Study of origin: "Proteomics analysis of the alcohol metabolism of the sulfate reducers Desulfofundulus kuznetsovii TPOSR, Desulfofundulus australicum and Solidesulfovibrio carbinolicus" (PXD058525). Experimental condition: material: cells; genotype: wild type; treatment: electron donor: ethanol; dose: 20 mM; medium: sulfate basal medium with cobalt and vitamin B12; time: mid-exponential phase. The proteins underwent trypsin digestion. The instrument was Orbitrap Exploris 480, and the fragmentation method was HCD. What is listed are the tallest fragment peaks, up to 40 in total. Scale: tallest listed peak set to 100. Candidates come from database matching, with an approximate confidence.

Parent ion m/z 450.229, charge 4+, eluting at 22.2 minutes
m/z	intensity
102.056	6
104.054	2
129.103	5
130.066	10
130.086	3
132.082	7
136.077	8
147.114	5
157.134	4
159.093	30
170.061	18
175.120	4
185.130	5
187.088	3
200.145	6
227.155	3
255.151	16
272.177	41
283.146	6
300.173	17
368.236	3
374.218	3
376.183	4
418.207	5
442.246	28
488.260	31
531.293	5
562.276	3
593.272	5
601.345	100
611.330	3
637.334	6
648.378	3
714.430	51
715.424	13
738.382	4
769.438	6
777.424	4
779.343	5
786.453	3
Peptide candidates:
- LYRSEGWEEMEKIK (prob. 90%)
Modified residues: none
Bonds covered: 4 of 13
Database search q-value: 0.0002
Stretches of unproven order: Y2-E8, M10-I13
Peaks accounted for:
102.056	6	imm(E)
104.054	2	imm(M)
129.103	5	y1-18
130.066	10	n/a
130.086	3	y1-17
132.082	7	n/a
136.077	8	imm(Y)
147.114	5	y1
157.134	4	n/a
159.093	30	imm(W)
170.061	18	n/a
175.120	4	n/a
185.130	5	n/a
187.088	3	n/a
200.145	6	n/a
227.155	3	n/a
255.151	16	n/a
272.177	41	n/a
283.146	6	n/a
300.173	17	n/a
368.236	3	n/a
374.218	3	n/a
376.183	4	n/a
418.207	5	n/a
442.246	28	n/a
488.260	31	n/a
531.293	5	n/a
562.276	3	y13^3
593.272	5	n/a
601.345	100	n/a
611.330	3	n/a
637.334	6	n/a
648.378	3	y5
714.430	51	n/a
715.424	13	n/a
738.382	4	n/a
769.438	6	n/a
777.424	4	y6
779.343	5	n/a
786.453	3	n/a
Another precursor seems to contribute: WLINQAR [z=2] - y1 175.12, b2 300.17, y3 374.22, y4 488.26, y5 601.35, y6 714.43